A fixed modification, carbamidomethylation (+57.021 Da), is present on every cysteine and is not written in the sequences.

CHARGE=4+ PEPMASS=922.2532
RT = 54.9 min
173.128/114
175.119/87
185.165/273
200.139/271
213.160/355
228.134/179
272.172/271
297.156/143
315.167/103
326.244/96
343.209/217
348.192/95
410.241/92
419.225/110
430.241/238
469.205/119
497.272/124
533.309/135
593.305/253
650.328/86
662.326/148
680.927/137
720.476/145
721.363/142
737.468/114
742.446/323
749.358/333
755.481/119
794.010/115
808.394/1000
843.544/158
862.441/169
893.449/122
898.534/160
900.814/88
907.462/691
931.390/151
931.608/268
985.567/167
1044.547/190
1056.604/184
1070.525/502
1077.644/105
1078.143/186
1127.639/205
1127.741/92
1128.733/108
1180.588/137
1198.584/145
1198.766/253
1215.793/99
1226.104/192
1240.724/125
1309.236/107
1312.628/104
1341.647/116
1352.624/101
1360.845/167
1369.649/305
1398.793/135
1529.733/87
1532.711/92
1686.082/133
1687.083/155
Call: VILPIRPAAPVAKLFVPENQYGNQYVSQYSAPR (99%)
Modifications: none | Chemical formula: C171H265N45O46 | Theoretical neutral mass: 3684.9780 Da | Precursor mass error: +1.5 ppm | Matched intensity: 59% | Bond coverage: 20 of 32 | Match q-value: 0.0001 | From protein: Chorion protein S19 (Cp19, P07186) | Precursor neutral mass: 3684.984 Da | Stretches of unproven order: V1-I2, P4-A9, P10-A12, K13-L14, P17-Q20
Ions assigned: 808.39 = y7, 907.46 = y8, 1070.53 = y9, 213.16 = b2, 1369.65 = y12, 185.17 = a2, 272.17 = y2, 200.14 = int(AK), 931.61 = b9, 593.31 = y5, 1198.77 = b12, 430.24 = y4, 343.21 = y3, 1078.14 = b20 2+ 13C, 843.54 = b16 2+, 1687.08 = b16 13C, 720.48 = b14 2+, 1198.58 = y10, 297.16 = y5 2+, 721.36 = y6, 1686.08 = b16, 469.21 = int(PENQ), 794.01 = b15 2+, 1077.64 = b20 2+, 1312.63 = y11, 315.17 = int(VSQ), 1352.62 = y12-NH3, 326.24 = b3, 1532.71 = y13, 175.12 = y1

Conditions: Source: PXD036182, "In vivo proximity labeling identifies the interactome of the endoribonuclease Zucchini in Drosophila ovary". Sample organism: Drosophila melanogaster. Sample conditions: material: ovary; genotype: transgenic Zucchini-TurboID; treatment: bait: Zucchini-TurboID; extract: streptavidin-enriched biotinylated peptides. Enzyme used for proteolysis: trypsin. Acquisition: HCD on Orbitrap Eclipse.